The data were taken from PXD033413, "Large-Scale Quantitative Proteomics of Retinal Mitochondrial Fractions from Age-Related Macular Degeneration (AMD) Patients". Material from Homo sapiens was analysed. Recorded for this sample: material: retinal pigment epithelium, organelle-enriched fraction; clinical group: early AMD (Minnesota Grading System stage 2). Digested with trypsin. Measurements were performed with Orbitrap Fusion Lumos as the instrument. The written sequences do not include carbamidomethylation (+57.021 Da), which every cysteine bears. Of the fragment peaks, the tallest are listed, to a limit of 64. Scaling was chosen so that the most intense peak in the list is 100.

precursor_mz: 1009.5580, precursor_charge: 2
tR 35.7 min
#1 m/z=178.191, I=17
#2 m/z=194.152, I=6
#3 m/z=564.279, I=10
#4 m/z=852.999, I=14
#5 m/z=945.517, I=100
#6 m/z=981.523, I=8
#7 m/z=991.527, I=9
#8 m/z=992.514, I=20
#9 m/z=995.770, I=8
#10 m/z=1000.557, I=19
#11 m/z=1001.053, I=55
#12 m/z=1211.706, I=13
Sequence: [Acetyl]-AAEIHSRPQSSRPVLLSK (prob. 0.60)
Annotation: y11 at 1211.706, y15^2 at 852.999, b5 at 564.279, parent-H2O^2 at 1000.557, parent-NH3^2 at 1001.053